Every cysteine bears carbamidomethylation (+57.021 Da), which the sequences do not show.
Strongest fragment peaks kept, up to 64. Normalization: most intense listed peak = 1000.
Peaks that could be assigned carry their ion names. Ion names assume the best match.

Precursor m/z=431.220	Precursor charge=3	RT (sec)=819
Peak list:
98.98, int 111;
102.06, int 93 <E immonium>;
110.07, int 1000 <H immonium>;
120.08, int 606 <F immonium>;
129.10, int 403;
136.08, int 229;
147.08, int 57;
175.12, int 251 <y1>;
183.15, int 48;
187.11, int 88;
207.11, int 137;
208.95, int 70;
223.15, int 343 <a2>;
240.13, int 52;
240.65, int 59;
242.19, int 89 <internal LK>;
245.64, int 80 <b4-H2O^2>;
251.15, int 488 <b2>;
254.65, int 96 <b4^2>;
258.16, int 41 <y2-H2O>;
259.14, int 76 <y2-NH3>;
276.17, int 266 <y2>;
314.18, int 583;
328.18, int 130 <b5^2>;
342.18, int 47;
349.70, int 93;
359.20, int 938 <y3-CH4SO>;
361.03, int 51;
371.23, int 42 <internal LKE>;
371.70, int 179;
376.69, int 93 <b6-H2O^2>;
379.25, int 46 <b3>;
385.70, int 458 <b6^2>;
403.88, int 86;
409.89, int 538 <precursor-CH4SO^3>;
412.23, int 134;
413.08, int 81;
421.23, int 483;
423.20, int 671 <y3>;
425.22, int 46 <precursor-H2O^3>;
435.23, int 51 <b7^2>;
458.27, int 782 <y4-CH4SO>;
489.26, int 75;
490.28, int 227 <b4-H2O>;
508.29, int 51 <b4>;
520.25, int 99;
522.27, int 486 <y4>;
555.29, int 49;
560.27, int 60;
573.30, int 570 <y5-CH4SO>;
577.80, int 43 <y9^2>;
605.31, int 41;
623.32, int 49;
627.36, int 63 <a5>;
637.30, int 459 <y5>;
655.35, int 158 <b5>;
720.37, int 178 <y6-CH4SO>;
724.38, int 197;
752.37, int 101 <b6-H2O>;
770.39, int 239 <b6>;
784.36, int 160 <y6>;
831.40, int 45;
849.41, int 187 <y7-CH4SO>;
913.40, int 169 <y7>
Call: HLKEFDVM(+15.99)TR
ID confidence: 0.99
Mods: oxidation on M8 | Calculated monoisotopic mass: 1290.6391 Da | Bonds covered: 9 of 9 | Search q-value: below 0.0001 | Protein's organism: Sordaria macrospora | Order not shown by the fragments: none

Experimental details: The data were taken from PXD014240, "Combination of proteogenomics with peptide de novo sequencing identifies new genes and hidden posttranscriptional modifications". Sample organism: Sordaria macrospora. The sample: strain: R19027 (wild type); genotype: wild type; genome: PRJNA391581; material: mycelium; time: 7 days; medium: BMM liquid medium; method: trypsin digestion, pH 8. Digestion of the proteins employed trypsin.